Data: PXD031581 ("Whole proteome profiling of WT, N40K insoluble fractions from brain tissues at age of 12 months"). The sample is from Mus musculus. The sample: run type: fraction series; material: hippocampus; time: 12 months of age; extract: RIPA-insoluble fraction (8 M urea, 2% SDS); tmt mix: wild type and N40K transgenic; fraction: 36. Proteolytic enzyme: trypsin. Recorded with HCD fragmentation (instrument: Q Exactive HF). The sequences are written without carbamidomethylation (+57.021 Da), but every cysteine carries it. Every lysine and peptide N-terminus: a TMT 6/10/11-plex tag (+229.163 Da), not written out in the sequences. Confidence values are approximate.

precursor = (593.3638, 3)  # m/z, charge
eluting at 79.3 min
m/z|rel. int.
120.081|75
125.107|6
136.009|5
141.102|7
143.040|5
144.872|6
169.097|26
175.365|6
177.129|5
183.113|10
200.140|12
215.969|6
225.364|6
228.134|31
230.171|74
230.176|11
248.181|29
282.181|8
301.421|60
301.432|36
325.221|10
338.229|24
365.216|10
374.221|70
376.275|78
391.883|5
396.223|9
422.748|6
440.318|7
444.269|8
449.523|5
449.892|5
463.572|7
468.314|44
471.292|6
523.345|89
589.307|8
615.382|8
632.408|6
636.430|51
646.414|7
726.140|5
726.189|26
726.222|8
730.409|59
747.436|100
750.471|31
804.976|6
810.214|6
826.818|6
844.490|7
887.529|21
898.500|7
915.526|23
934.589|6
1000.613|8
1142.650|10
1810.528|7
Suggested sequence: RVFDPALNLFK
Certainty: 0.99
Modified residues: only the fixed ones | Formula: C79[13C]8H138N18[15N]2O19 | Theoretical neutral mass: 1777.0656 Da | Bond coverage: 8 of 10 | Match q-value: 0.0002 | Protein: Ubiquitin-protein ligase E3B (Ube3b, Q9ES34) | Precursor neutral mass: 1777.070 Da
Assigned peaks: 747.436 = b4, 523.345 = y2, 376.275 = y1, 120.081 = immonium F, 230.171 = tag ion, 374.221 = b4^2, 730.409 = b4-17, 636.430 = y3, 468.314 = b2-17, 228.134 = LN internal, 750.471 = y4, 169.097 = PA internal, 915.526 = b6, 887.529 = a6, 200.140 = LN-28 internal, 365.216 = b4-18^2, 1142.650 = b8, 396.223 = PALN internal, 282.181 = PAL internal, 615.382 = b3-17, 898.500 = b6-17, 844.490 = b5, 141.102 = PA-28 internal, 632.408 = b3, 934.589 = y6, 422.748 = b5^2